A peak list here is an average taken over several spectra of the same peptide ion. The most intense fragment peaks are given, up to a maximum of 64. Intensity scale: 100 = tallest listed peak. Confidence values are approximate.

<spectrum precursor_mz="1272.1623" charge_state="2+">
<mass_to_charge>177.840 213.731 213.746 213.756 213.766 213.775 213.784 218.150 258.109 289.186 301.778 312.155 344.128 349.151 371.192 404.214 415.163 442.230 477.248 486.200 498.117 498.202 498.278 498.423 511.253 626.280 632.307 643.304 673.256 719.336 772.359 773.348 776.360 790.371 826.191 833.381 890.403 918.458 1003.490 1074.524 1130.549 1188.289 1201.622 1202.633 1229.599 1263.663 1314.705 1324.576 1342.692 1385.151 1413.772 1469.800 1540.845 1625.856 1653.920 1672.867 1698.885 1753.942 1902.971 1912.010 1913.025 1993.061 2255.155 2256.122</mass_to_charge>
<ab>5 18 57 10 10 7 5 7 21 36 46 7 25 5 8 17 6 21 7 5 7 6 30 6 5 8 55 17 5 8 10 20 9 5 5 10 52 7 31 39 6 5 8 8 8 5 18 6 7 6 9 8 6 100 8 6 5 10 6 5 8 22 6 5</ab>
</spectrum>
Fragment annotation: 218.150 = y2+, 289.186 = y3+, 404.214 = y4+, 632.307 = y6+, 719.336 = y7+, 776.360 = y8+, 833.381 = y9+, 890.403 = y10+, 1003.490 = y11+, 1074.524 = y12+, 1201.622 = y13+, 1314.705 = y14+, 1413.772 = y15+, 1625.856 = y17+, 1753.942 = y18+, 258.109 = b3+, 371.192 = b4+, 442.230 = b5+, 643.304 = b7+, 790.371 = b8+, 918.458 = b9+, 1130.549 = b11+, 1342.692 = b13+, 1469.800 = b14+, 1540.845 = b15+, 1653.920 = b16+, 1912.010 = b20+, 2255.155 = b23+, 626.280 = b7-NH3+, 772.359 = b8-H2O+, 773.348 = b8-NH3+, 312.155 = internal-PDV, 344.128 = internal-PMD, 349.151 = internal-NSF, 415.163 = internal-PMDA, 477.248 = internal-NSFK, 486.200 = internal-PMDAA, 1202.633 = y13+ M+1, 1913.025 = b20+ M+1, 2256.122 = b23+ M+1
Assignment: GAELANSFKPDVII[Methyl]ALGGGSPMDAAK
Match confidence: almost certain, 99%
Molecular formula: C112H183N29O36S; Monoisotopic mass: 2542.3101 Da; Intensity explained: 69%; Residues whose order the peaks leave open: G1-E3, N6-S7, P10-D11, P21-M22, A25-K26

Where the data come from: The sample was sourced from Escherichia coli. Fragmentation was done with HCD.